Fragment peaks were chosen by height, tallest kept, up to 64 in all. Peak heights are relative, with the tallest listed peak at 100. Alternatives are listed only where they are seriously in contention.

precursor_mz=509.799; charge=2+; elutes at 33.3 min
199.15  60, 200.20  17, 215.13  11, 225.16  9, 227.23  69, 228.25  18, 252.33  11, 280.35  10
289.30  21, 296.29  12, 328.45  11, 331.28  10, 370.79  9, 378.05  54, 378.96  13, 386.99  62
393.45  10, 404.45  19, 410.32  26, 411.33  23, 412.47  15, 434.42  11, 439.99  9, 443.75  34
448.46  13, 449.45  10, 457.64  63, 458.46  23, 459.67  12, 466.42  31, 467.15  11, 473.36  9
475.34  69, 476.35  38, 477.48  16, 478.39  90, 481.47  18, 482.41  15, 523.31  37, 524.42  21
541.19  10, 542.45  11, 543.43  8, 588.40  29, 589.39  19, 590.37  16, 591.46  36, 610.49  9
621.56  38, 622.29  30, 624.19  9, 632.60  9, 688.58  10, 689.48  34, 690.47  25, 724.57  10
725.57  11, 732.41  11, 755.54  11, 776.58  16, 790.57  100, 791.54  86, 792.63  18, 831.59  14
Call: EIANLPEVK[Label:13C(6)]
Probability correct: 95%
Other contenders: -
Elemental formula: C39[13C]6H77N11O15 | Share of listed intensity explained: 15% | Cleavages seen: 4 of 8 | Protein: Ribonucleoside-diphosphate reductase small chain 2 (RNR4, P49723)
Peak assignments: 252.33 y2 +VK[Label:13C(6)], 478.39 y4 +PE, 591.46 y5 +L, 776.58 y7 +AN, 541.19 b5, 225.16 b2-H2O, 523.31 b5-H2O, 215.13 a2, 296.29 b3-H2O or y5++

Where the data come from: The sample was obtained from Saccharomyces cerevisiae. Sample details: material: cells; medium: synthetic complete medium (SILAC light/heavy); time: early logarithmic phase. Protease: trypsin. MS instrument: LTQ Orbitrap Velos | fragmentation: CID. Fragments were measured at unit resolution, so match them within 0.5 m/z.